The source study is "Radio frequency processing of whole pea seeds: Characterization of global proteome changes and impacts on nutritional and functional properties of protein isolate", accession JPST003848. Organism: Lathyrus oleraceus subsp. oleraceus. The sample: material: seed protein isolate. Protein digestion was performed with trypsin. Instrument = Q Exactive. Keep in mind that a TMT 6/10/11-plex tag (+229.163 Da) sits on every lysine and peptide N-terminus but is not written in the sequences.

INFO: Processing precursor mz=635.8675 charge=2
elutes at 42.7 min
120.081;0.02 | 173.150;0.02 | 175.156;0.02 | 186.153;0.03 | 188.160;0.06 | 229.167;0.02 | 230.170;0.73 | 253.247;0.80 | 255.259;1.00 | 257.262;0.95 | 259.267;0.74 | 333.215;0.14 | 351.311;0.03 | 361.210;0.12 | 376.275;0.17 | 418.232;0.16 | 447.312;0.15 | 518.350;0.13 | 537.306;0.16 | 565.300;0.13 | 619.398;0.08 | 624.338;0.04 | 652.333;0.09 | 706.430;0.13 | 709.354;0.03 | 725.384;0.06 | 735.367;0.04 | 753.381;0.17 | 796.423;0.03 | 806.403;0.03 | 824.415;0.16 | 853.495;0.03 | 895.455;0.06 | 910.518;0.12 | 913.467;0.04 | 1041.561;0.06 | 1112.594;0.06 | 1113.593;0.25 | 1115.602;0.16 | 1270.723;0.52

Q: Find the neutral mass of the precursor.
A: Neutral mass: 1269.720 Da; formula: (m/z − 1.00728) × 2.

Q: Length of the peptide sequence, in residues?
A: 8 amino acid residues.

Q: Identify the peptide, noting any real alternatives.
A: MGFSTAAK (prob. 0.99)

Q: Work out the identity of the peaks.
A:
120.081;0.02 F immonium | 173.150;0.02 ? | 175.156;0.02 ? | 186.153;0.03 ? | 188.160;0.06 ? | 229.167;0.02 ? | 230.170;0.73 whole tag | 253.247;0.80 ? | 255.259;1.00 ? | 257.262;0.95 ? | 259.267;0.74 ? | 333.215;0.14 a1 | 351.311;0.03 ? | 361.210;0.12 b1 | 376.275;0.17 y1 | 418.232;0.16 b2 | 447.312;0.15 y2 | 518.350;0.13 y3 | 537.306;0.16 a3 | 565.300;0.13 b3 | 619.398;0.08 y4 | 624.338;0.04 a4 | 652.333;0.09 b4 | 706.430;0.13 y5 | 709.354;0.03 ? | 725.384;0.06 a5 | 735.367;0.04 b5-18 | 753.381;0.17 b5 | 796.423;0.03 a6 | 806.403;0.03 b6-18 | 824.415;0.16 b6 | 853.495;0.03 y6 | 895.455;0.06 b7 | 910.518;0.12 y7 | 913.467;0.04 ? | 1041.561;0.06 ? | 1112.594;0.06 ? | 1113.593;0.25 ? | 1115.602;0.16 ? | 1270.723;0.52 p